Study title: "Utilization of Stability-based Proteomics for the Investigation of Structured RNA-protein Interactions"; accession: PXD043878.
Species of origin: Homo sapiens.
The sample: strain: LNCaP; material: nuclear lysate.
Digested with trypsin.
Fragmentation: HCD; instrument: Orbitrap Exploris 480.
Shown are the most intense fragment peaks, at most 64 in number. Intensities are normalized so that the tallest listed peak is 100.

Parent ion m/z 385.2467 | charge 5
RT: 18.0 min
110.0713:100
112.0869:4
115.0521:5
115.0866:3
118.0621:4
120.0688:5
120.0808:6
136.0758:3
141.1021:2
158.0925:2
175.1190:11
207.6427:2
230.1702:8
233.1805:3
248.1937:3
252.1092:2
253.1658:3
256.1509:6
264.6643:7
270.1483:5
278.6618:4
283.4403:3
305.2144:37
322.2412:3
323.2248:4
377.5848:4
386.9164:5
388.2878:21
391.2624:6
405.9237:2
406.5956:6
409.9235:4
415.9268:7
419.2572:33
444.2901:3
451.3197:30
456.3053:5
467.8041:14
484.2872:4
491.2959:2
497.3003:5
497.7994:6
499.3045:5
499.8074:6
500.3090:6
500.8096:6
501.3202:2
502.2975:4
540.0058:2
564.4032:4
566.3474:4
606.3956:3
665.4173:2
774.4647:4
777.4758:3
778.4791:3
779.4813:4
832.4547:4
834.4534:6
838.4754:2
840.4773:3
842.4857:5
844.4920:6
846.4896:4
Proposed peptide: [TMTpro]-NHK[TMTpro]LRVDK[TMTpro]
Confidence: confident
Chemical formula: C67[13C]21H151N19[15N]6O21
Precursor mass error: -3.7 ppm
Protein: Large ribosomal subunit protein uL4 (RPL4, P36578)
Location: 346-353
Protein's organism: Homo sapiens
Observed mass: 1921.197 Da
Stretches of unproven order: L4-R5
Assignments:
ion	m/z
immonium H	110.07
immonium R-NH3	112.09
b(2)-NH3++	270.15
b(2)++	278.66
whole tag	305.21
a(1)	391.26
b(1)	419.26
y(1)	451.32
y(6)+++	456.31
y(5)++	467.80
LRVD internal	484.29
y(2)	566.35
y(3)	665.42